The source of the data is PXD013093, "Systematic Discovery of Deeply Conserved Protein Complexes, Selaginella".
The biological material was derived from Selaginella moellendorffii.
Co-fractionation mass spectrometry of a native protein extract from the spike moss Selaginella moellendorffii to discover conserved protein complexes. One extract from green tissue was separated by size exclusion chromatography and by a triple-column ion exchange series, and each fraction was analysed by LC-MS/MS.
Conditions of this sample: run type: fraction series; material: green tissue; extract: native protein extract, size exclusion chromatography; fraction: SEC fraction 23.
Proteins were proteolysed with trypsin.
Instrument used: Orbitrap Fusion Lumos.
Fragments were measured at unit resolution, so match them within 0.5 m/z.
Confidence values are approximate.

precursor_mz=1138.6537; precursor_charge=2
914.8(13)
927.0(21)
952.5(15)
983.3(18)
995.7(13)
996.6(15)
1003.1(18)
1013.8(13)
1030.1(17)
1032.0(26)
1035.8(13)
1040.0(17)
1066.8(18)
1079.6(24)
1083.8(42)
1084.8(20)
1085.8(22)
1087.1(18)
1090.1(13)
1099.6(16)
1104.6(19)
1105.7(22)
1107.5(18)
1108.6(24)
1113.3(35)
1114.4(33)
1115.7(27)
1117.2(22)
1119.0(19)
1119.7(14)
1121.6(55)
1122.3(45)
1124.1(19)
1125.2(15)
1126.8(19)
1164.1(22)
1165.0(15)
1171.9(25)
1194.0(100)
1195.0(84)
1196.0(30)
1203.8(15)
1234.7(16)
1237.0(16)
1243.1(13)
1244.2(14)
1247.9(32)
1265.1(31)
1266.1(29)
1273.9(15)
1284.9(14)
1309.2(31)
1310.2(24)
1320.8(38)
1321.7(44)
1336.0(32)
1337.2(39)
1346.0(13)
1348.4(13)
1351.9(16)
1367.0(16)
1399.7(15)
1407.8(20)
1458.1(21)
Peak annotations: y9 = 927.0; b10-NH3 = 995.7; y10 = 1040.0; b11-NH3 = 1066.8; b11 = 1083.8; b11 isotope = 1084.8; y12 = 1194.0; y12 isotope = 1195.0; y13 = 1265.1; y13 isotope = 1266.1; y14 = 1336.0; b15 = 1407.8
Call: VLITNDDGIAAPGLGALVQALVR (highly likely, 90%)
Monoisotopic mass: 2275.2900 Da | Cleavages seen: 6 of 22 | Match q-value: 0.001 | Measured neutral mass: 2275.293 Da